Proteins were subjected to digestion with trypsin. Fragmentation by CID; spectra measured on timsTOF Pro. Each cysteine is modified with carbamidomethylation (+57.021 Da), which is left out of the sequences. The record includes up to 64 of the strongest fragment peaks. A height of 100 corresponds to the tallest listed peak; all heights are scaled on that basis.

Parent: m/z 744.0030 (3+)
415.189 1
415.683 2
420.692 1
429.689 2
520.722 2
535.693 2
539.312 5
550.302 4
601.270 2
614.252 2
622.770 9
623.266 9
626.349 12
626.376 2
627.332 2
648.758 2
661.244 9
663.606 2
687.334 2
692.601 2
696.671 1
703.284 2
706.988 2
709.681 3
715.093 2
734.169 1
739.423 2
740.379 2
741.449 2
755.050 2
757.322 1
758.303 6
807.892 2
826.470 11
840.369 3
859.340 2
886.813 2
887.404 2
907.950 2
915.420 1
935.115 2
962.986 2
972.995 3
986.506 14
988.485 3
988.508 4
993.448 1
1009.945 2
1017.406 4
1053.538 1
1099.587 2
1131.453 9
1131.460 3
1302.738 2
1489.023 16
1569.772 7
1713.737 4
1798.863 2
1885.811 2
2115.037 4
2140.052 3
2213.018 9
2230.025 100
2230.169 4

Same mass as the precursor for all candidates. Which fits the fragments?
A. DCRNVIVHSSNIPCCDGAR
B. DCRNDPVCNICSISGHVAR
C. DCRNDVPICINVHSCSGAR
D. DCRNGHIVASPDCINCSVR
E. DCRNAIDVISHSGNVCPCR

Result: B, DCRNDPVCNICSISGHVAR.

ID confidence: 0.99
Fragment matches: 2230.03: p | 986.51: y9 | 626.35: y6 | 826.47: y8 | 623.27: b10^2+ iso1 | 622.77: b10^2+ | 661.24: b5 | 1131.45: b9 | 1569.77: y14 | 758.30: b6 | 539.31: y5 | 550.30: y10^2+ | 1017.41: b8 | 739.42: y7 | 1885.81: b16 | 614.25: b10-NH3^2+ | 687.33: y12^2+ | 1798.86: y16 | 1099.59: y10